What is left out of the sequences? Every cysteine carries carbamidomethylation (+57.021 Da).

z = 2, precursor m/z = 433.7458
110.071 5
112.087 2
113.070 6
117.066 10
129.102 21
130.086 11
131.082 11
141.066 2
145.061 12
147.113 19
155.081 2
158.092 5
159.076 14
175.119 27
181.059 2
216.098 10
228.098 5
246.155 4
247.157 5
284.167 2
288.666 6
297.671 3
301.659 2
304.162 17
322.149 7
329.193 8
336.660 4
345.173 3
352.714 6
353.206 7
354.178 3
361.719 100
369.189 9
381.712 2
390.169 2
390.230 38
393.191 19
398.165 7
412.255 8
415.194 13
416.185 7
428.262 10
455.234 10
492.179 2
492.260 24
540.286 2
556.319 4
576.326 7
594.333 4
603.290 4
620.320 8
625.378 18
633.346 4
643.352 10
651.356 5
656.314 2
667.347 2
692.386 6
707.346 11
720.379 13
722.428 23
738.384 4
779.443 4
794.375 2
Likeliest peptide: SGPGRPPAK, probability 0.99
Molecular formula: C37H63N13O11
Theoretical neutral mass: 865.4770 Da
Explained intensity: 49%
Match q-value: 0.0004
Protein's organism: Scophthalmus maximus
Fragment assignments:
110.071 5 unassigned
112.087 2 immonium R-NH3
113.070 6 unassigned
117.066 10 a2
129.102 21 y1-H2O
130.086 11 y1-NH3
131.082 11 unassigned
141.066 2 unassigned
145.061 12 b2
147.113 19 y1
155.081 2 int. GP
158.092 5 unassigned
159.076 14 unassigned
175.119 27 unassigned
181.059 2 unassigned
216.098 10 unassigned
228.098 5 unassigned
246.155 4 unassigned
247.157 5 unassigned
284.167 2 unassigned
288.666 6 unassigned
297.671 3 unassigned
301.659 2 unassigned
304.162 17 unassigned
322.149 7 unassigned
329.193 8 unassigned
336.660 4 unassigned
345.173 3 unassigned
352.714 6 unassigned
353.206 7 y7-NH3++
354.178 3 unassigned
361.719 100 y7++
369.189 9 unassigned
381.712 2 unassigned
390.169 2 unassigned
390.230 38 y8++
393.191 19 unassigned
398.165 7 unassigned
412.255 8 y4
415.194 13 unassigned
416.185 7 unassigned
428.262 10 unassigned
455.234 10 b5
492.179 2 unassigned
492.260 24 unassigned
540.286 2 unassigned
556.319 4 unassigned
576.326 7 int. PGRPPA
594.333 4 unassigned
603.290 4 unassigned
620.320 8 unassigned
625.378 18 y6
633.346 4 unassigned
643.352 10 unassigned
651.356 5 unassigned
656.314 2 unassigned
667.347 2 unassigned
692.386 6 a8
707.346 11 unassigned
720.379 13 b8
722.428 23 y7
738.384 4 unassigned
779.443 4 unassigned
794.375 2 unassigned

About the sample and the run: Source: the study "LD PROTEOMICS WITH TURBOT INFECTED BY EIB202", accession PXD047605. The sample was taken from Scophthalmus maximus. Sample details: material: liver lipid droplets; time: 48 hours post-injection; treatment: PBS injection (control). Cleaved with trypsin. The mass spectrometer used was Q Exactive HF, with HCD as the fragmentation method.